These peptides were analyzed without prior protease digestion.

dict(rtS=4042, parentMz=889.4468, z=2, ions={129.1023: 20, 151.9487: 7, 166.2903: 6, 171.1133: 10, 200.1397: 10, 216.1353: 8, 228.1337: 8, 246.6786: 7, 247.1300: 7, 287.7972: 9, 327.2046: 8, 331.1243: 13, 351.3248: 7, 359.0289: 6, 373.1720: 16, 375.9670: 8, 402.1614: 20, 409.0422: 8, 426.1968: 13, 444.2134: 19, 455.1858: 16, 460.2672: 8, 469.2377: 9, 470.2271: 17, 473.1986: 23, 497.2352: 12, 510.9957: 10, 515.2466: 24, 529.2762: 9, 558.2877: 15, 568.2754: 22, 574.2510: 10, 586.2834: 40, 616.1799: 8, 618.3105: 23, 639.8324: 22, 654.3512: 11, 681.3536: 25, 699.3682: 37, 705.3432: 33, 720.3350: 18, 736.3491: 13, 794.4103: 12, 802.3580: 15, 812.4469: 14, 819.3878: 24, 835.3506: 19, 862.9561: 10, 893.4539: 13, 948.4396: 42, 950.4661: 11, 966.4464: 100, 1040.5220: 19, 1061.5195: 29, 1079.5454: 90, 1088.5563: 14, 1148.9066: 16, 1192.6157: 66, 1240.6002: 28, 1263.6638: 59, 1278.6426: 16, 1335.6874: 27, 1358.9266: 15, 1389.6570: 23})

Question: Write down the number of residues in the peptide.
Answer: Number of residues: 17.

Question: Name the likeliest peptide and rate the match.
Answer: LGSDAAALLFNSKNEDL, probability 99%

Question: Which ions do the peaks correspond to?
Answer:
m/z 966.4464: y8
m/z 1079.5454: y9
m/z 1192.6157: y10
m/z 1263.6638: y11
m/z 948.4396: y8-H2O
m/z 586.2834: b7
m/z 699.3682: b8
m/z 705.3432: y6
m/z 1061.5195: y9-H2O
m/z 681.3536: b8-H2O
m/z 819.3878: y7
m/z 515.2466: b6
m/z 618.3105: y5
m/z 568.2754: b7-H2O
m/z 444.2134: b5
m/z 373.1720: b4
m/z 558.2877: a7
m/z 802.3580: y7-NH3
m/z 812.4469: b9
m/z 331.1243: GSDA internal
m/z 426.1968: b5-H2O
m/z 497.2352: b6-H2O
m/z 171.1133: b2
m/z 216.1353: SK internal
m/z 327.2046: AAAL internal
m/z 247.1300: y2

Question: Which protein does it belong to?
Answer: Lanosterol 14-alpha demethylase (CYP51A1, Q16850), residues 115 to 131.

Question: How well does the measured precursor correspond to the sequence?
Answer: The expected m/z is 889.4520, making the error -5.8 ppm.

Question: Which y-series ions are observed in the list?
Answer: y2, y5, y6, y7, y8, y9, y10 and y11.